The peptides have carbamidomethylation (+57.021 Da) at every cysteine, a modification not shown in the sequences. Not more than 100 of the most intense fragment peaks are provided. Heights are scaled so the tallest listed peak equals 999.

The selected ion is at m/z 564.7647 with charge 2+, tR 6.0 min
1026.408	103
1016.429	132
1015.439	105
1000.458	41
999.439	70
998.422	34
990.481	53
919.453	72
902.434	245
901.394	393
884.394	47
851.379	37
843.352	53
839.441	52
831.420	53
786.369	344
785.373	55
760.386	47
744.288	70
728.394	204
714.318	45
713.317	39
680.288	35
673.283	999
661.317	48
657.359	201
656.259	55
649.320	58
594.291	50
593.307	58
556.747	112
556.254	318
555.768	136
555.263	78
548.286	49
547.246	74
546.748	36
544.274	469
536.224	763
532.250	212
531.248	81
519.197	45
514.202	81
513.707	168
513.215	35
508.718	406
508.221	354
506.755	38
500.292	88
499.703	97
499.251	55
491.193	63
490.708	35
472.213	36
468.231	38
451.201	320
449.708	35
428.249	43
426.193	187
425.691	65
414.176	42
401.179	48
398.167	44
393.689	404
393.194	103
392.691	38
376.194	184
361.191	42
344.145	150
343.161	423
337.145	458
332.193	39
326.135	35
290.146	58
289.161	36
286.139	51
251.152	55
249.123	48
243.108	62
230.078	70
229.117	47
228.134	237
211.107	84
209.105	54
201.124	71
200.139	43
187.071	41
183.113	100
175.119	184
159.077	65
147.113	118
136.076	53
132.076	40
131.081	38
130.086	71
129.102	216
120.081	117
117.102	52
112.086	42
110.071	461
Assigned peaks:
175.119	y1+
289.161	y2+
376.194	y3+
536.224	y4+
673.283	y5+
337.145	y5++
786.369	y6+
393.689	y6++
901.394	y7+
451.201	y7++
1015.439	y8+
508.221	y8++
228.134	b2+
343.161	b3+
593.307	b5+
519.197	y4-NH3+
656.259	y5-NH3+
211.107	b2-NH3+
326.135	b3-NH3+
200.139	a2+
556.254	precursor-NH3++
201.124	internal DL-CO
229.117	internal DL
230.078	internal ND
251.152	internal LH
110.071	immonium H
112.086	immonium R-NH3
508.718	y8++ 13C
Shortlist: {"LNDLHCSNR": 0.99}
Mods: only the fixed ones
Calculated monoisotopic mass: 1127.5142 Da
Mass error: +0.6 ppm
Matched intensity: 54%
Cleavages seen: 8 of 8
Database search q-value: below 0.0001
Observed mass: 1127.515 Da
Stretches of unproven order: none

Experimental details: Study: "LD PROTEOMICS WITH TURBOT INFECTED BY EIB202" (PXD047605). The sample material stems from Scophthalmus maximus. Conditions of this sample: material: liver lipid droplets; time: 48 hours post-injection; treatment: PBS injection (control). The peptides result from digestion with trypsin. The measurements used Q Exactive HF as the mass spectrometer and HCD for fragmentation.